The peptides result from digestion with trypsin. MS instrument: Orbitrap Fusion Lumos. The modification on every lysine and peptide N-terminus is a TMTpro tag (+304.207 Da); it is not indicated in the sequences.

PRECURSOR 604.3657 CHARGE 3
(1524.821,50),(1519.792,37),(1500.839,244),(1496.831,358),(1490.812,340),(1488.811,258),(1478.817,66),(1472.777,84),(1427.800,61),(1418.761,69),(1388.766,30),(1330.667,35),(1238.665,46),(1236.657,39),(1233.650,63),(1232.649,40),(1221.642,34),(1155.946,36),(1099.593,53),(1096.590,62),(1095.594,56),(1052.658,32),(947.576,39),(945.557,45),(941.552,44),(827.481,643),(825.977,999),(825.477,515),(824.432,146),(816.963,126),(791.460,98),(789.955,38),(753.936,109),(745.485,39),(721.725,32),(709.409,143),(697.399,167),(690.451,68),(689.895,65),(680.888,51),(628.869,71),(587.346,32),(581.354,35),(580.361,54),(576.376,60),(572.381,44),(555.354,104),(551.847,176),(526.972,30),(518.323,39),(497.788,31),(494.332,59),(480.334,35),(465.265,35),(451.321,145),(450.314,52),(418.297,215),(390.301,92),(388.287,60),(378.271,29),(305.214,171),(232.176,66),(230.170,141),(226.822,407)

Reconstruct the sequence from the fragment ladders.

The neutral mass is 1810.075 Da for the 3+ precursor at m/z 604.3657.

Beginning at water plus a proton (19.018), read the y ions from the C-terminus:
y1 451.321: +432.303 = K(+304.21)
y2 580.361: +129.040 = E
y3 709.409: +129.048 = E
y4 824.432: +115.023 = D
MH+ exceeds the last y ion by 986.65, corresponding to a stretch of undetermined residues

b series, read from the N-terminus, beginning at a proton (1.007):
b1 418.297: +417.290 = L/I with the terminal +304.21
b2 555.354: +137.057 = H

b 555.354 plus y 824.432 differs from the neutral mass plus two protons by 432.30 = K(+304.21)

matched_peptide = LHKDEEK; calculated_mass = 1810.077 Da. Note that the steps do not separate L from I.

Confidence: 0.99
Annotated peaks: tag ion at 305.214, a1 at 390.301, b1 at 418.297, y1 at 451.321, y6+++ at 465.265, b3++ at 494.332, b4++ at 551.847, b2 at 555.354, y2 at 580.361, y5++ at 628.869, b6++ at 680.888, y6++ at 697.399, y3 at 709.409, y4 at 824.432